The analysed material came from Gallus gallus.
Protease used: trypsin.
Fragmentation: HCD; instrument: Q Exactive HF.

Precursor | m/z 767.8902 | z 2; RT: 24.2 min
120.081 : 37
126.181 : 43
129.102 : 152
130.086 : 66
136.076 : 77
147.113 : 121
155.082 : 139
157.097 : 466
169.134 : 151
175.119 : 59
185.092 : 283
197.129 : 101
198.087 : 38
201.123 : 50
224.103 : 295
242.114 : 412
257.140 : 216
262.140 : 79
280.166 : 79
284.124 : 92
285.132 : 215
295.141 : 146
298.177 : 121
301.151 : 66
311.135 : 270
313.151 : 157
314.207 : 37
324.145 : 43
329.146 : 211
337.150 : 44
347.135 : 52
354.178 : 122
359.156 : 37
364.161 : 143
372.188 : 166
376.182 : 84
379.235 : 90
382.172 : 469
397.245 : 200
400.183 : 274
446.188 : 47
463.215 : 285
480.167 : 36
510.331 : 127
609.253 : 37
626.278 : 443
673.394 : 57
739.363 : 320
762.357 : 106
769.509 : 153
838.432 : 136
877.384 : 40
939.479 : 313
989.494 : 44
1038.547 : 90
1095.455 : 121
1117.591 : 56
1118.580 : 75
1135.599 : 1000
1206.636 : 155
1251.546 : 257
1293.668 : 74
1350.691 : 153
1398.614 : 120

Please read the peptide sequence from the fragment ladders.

A precursor at m/z 767.8902 with charge 2+ means a neutral mass of 1533.766 Da.

y series | from C-terminus | start H2O + H+ (19.018):
y1 147.113: +128.095 = K
y2 262.140: +115.027 = D
y3 376.182: +114.042 = N
y4 463.215: +87.033 = S
y5 626.278: +163.063 = Y
y6 739.363: +113.085 = L/I
y7 838.432: +99.069 = V
y8 939.479: +101.047 = T
y9 1038.547: +99.068 = V
y10 1135.599: +97.052 = P
y11 1206.636: +71.037 = A
y12 1293.668: +87.032 = S
y13 1350.691: +57.023 = G
What is left from the last y ion to MH+: 184.08 = a gap that could be P + S

Start at 1.007 (a proton) and follow the b series from the N-terminus:
b2 185.092: +184.085 = a gap that could be P + S
b3 242.114: +57.022 = G
b4 329.146: +87.032 = S
b5 400.183: +71.037 = A

Sequence with mass gaps: [184.085]GSAPVTVLYSNDK. Each L may be isoleucine.

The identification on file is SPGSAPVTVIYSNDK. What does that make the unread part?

SP weighs 184.085, for the gap of 184.085.
Calculated mass 1533.767 Da; observed 1533.766 Da.

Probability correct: 0.99
What each peak is: 147.113 is y1 | 262.140 is y2 | 376.182 is y3 | 463.215 is y4 | 626.278 is y5 | 739.363 is y6 | 838.432 is y7 | 939.479 is y8 | 1038.547 is y9 | 1135.599 is y10 | 1206.636 is y11 | 1293.668 is y12 | 1350.691 is y13 | 185.092 is b2 | 242.114 is b3 | 329.146 is b4 | 400.183 is b5 | 129.102 is y1-H2O | 130.086 is y1-NH3 | 359.156 is y3-NH3 | 446.188 is y4-NH3 | 609.253 is y5-NH3 | 1117.591 is y10-H2O | 1118.580 is y10-NH3 | 224.103 is b3-H2O | 311.135 is b4-H2O | 382.172 is b5-H2O | 157.097 is a2 | 301.151 is a4 | 372.188 is a5 | 155.082 is int. PG | 169.134 is int. PV-CO | 197.129 is int. PV | 201.123 is int. VT | 280.166 is int. PVT-H2O | 298.177 is int. PVT | 313.151 is int. PGSA | 314.207 is int. TVI | 397.245 is int. PVTV | 510.331 is int. PVTVI | 673.394 is int. PVTVIY | 136.076 is immonium Y